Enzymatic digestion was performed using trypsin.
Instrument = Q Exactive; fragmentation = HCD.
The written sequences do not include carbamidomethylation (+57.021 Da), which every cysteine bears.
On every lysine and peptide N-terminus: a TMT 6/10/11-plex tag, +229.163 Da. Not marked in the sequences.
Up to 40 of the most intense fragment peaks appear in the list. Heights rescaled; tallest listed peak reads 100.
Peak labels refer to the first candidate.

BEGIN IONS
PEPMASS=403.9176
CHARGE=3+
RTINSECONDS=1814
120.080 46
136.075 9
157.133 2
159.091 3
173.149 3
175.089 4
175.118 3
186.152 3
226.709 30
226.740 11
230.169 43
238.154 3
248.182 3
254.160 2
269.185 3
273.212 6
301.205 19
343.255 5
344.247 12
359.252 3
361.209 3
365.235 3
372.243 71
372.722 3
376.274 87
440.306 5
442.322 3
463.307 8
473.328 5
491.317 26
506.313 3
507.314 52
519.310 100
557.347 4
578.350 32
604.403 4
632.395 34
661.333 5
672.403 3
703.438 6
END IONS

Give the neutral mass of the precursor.
1208.731 Da, i.e. (m/z − 1.00728) × 3.

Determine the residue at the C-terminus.
Lysine [K].

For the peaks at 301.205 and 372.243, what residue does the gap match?
Difference 71.038, in line with alanine (A) (residue mass 71.037).

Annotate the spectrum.
immonium F: 120.080
whole tag: 230.169
y2^2: 254.160
a1: 273.212
b1: 301.205
a2: 344.247
b2: 372.243
y1: 376.274
a3: 491.317
y2: 507.314
b3: 519.310
y3: 578.350
a4: 604.403
b4: 632.395

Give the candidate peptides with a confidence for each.
AAFLAMK - 0.99

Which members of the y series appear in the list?
y1, y2 and y3.

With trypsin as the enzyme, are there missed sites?
There are none.